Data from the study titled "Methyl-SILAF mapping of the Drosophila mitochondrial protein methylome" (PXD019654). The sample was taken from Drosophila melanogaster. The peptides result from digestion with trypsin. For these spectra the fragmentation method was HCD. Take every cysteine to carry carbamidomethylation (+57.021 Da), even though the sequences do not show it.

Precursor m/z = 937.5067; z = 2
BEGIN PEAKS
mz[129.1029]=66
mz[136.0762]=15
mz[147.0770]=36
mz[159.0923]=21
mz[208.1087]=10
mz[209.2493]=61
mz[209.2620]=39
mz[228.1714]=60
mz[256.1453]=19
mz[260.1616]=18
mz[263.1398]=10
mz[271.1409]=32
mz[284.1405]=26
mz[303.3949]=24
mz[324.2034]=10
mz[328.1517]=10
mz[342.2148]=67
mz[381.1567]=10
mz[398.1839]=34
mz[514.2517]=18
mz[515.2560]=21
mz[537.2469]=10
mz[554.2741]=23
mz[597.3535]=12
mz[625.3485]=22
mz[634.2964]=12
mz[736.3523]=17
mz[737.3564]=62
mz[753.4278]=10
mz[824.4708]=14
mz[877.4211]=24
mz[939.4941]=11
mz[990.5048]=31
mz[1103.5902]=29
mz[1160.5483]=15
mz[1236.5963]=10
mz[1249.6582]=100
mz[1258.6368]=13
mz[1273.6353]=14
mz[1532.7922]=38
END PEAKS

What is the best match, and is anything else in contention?
VKNPWPNVDAHSGVLLQ [high, 99%]

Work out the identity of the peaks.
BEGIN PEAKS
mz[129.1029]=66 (none)
mz[136.0762]=15 (none)
mz[147.0770]=36 (y1)
mz[159.0923]=21 (immonium W)
mz[208.1087]=10 (none)
mz[209.2493]=61 (none)
mz[209.2620]=39 (none)
mz[228.1714]=60 (b2)
mz[256.1453]=19 (none)
mz[260.1616]=18 (y2)
mz[263.1398]=10 (none)
mz[271.1409]=32 (none)
mz[284.1405]=26 (none)
mz[303.3949]=24 (none)
mz[324.2034]=10 (b3-H2O)
mz[328.1517]=10 (none)
mz[342.2148]=67 (b3)
mz[381.1567]=10 (none)
mz[398.1839]=34 (int NPW)
mz[514.2517]=18 (none)
mz[515.2560]=21 (none)
mz[537.2469]=10 (none)
mz[554.2741]=23 (none)
mz[597.3535]=12 (a5)
mz[625.3485]=22 (b5)
mz[634.2964]=12 (int PNVDAH)
mz[736.3523]=17 (none)
mz[737.3564]=62 (none)
mz[753.4278]=10 (y7)
mz[824.4708]=14 (y8)
mz[877.4211]=24 (none)
mz[939.4941]=11 (y9)
mz[990.5048]=31 (none)
mz[1103.5902]=29 (none)
mz[1160.5483]=15 (none)
mz[1236.5963]=10 (none)
mz[1249.6582]=100 (y12)
mz[1258.6368]=13 (b11)
mz[1273.6353]=14 (none)
mz[1532.7922]=38 (y14)
END PEAKS

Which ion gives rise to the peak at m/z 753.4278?
That peak, m/z 753.4278, is y7: the last 7 residues (HSGVLLQ), charge 1+.